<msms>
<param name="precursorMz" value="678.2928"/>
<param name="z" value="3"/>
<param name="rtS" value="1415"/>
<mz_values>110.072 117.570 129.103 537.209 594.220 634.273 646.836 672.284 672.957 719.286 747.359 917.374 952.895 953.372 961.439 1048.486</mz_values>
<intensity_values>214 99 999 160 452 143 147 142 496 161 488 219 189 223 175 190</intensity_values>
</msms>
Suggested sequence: KASDDSN(deam)EHSDVIDSQER
Conf.: 0.85
Molecular formula: C79H125N25O38
Calculated mass: 2031.8617 Da
Precursor neutral mass: 2031.857 Da
Order taken from the database: S3-N7, E8-H9, S10-D11, D14-R18
Annotated peaks: y5 at 634.27, y6 at 747.36, y9 at 1048.49, y16++ at 917.37, y17++ at 952.90, b7 at 719.29, b11++ at 594.22, precursor-H2O+++ at 672.28, H immonium at 110.07

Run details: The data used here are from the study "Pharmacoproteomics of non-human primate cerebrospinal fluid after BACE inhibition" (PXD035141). In terms of species, the sample is from Macaca mulatta. Experimental condition: material: cerebrospinal fluid. The peptides result from digestion with trypsin. For these measurements the instrument was Q Exactive and fragmentation was done by HCD.